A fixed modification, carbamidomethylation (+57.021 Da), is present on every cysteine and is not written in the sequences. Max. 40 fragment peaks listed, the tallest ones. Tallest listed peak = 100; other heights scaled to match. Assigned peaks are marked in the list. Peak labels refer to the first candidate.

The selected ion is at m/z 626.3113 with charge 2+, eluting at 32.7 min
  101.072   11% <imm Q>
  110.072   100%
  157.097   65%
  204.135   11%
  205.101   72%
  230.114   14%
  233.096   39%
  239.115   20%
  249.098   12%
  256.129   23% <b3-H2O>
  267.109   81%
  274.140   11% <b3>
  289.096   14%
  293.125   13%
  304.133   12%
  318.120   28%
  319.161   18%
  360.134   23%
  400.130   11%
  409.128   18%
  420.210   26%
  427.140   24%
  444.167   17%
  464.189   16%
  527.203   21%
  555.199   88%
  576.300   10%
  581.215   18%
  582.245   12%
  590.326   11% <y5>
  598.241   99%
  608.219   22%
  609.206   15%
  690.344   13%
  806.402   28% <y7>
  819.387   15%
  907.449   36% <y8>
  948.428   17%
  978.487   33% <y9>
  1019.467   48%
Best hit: SSVATSESTVQR 90%
Modifications: none; Molecular formula: C49H86N16O22; Share of listed intensity explained: 13%; Backbone bonds with an ion: 4 of 11; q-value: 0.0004; Protein match: Nuclear receptor coactivator 6 (NCOA6, A0A8V0ZRM6); Precursor neutral mass: 1250.608 Da; Order not shown by the fragments: S1-V3, S6-E7, S8-R12
Likely also present: TMAEENGVTDGK/2 at m/z 626.28, with 204.135 (y2), 233.096 (b2), 304.133 (b3), 319.161 (y3), 420.210 (y4), 576.300 (y6), 690.344 (y7), 819.387 (y8), 948.428 (y9), 1019.467 (y10)

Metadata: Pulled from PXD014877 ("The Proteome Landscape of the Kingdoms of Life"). Experimental condition: organism: Gallus gallus; fraction: high-pH fraction 7. Proteolysis was carried out with trypsin. Spectra were recorded on Q Exactive using HCD fragmentation.